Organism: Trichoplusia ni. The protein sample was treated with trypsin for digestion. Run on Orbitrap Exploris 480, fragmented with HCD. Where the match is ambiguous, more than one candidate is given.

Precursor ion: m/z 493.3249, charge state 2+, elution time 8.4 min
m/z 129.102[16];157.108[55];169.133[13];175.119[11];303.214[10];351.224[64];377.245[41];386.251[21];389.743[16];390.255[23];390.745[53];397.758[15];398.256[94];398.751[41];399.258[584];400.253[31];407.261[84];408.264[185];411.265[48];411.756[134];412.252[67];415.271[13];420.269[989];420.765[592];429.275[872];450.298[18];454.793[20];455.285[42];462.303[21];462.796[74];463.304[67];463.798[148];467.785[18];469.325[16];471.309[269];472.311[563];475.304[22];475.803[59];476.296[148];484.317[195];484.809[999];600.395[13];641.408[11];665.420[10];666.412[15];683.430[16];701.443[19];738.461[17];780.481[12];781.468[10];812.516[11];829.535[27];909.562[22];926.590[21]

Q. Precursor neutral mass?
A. (m/z − 1.00728) × 2 = 984.635 Da.

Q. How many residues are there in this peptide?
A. Residue count: 8.

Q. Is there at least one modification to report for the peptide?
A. Modifications to report: none.

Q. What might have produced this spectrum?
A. RVVRATRK, very high

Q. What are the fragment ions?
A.
| m/z | ion |
|---|---|
| 129.10 | y1-H2O+ |
| 303.21 | y2+ |
| 386.25 | y3-H2O+ |
| 411.27 | b7-H2O++ |
| 411.76 | b7-NH3++ |
| 415.27 | y7++ |
| 420.27 | b7++ |
| 484.32 | p-H2O++ |
| 484.81 | p-NH3++ |
| 665.42 | b6-H2O+ |
| 683.43 | b6+ |
| 812.52 | y7-NH3+ |
| 829.54 | y7+ |

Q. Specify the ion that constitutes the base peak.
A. m/z 484.809 is identified as p-NH3++, representing the whole peptide after loss of ammonia.

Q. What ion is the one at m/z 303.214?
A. What appears at m/z 303.214 is y2+, namely the last 2 residues (RK), charge 1+.

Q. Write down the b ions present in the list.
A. b6 and b7.